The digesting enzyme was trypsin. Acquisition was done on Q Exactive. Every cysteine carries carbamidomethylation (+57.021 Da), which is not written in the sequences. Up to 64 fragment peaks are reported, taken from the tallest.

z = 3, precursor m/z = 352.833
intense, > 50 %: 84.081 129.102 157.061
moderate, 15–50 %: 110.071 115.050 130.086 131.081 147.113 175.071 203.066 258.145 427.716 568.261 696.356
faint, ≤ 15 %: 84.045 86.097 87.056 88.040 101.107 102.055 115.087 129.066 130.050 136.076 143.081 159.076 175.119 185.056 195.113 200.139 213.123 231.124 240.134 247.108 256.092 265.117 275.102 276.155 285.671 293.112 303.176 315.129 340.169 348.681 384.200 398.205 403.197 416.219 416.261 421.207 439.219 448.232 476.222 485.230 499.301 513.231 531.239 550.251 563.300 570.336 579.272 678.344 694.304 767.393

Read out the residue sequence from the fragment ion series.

The precursor at m/z 352.833, charge 3+, has a neutral mass of 1055.477 Da.

Reading from the C-terminal end, the y series starts at water plus a proton (19.018):
y1 147.113: +128.095 = K
y2 276.155: +129.042 = E
y3 439.219: +163.064 = Y
y4 568.261: +129.042 = E
y5 696.356: +128.095 = K
y6 767.393: +71.037 = A
Beyond the last y ion, up to the whole peptide (MH+): 289.09 = a gap, perhaps C(+57.02) + E

So far the sequence reads <289.09>AKEYEK, with masses in place of the unread parts.

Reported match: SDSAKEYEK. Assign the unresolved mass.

SDS weighs 289.091, for the gap of 289.09.
Total: 1055.477 Da calculated, 1055.477 Da from the precursor.

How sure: 99%
Peaks accounted for:
* 129.102 = y1-H2O+
* 84.081 = imm K-NH3
* 175.071 = a2+
* 147.113 = y1+
* 130.086 = y1-NH3+
* 568.261 = y4+
* 203.066 = b2+
* 258.145 = y2-H2O+
* 696.356 = y5+
* 427.716 = y7++
* 102.055 = imm E
* 550.251 = y4-H2O+
* 439.219 = y3+
* 136.076 = imm Y
* 84.045 = imm E-H2O
* 384.200 = y6++
* 276.155 = y2+
* 340.169 = y5-NH3++
* 88.040 = imm D
* 485.230 = y8++
* 767.393 = y6+
* 185.056 = b2-H2O+
* 348.681 = y5++
* 476.222 = y8-H2O++
* 421.207 = y3-H2O+
* 678.344 = y5-H2O+
* 101.107 = imm K